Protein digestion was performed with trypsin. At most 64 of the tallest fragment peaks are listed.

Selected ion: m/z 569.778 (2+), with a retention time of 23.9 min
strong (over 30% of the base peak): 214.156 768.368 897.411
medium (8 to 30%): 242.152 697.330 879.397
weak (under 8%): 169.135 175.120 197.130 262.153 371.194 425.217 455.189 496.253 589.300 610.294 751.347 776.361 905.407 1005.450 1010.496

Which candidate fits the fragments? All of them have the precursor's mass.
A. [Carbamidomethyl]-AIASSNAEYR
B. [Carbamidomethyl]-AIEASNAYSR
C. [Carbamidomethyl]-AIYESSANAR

Pick B, [Carbamidomethyl]-AIEASNAYSR. Matched b and y ions: 4 for A, 11 for B and 4 for C.

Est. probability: 85%
Ions assigned: 897.411 y(8)+, 214.156 a(2)+, 768.368 y(7)+, 697.330 y(6)+, 242.152 b(2)+, 879.397 y(8)-H2O+, 1010.496 y(9)+, 371.194 b(3)+, 610.294 y(5)+, 496.253 y(4)+, 425.217 y(3)+, 175.120 y(1)+, 262.153 y(2)+, 751.347 y(7)-NH3+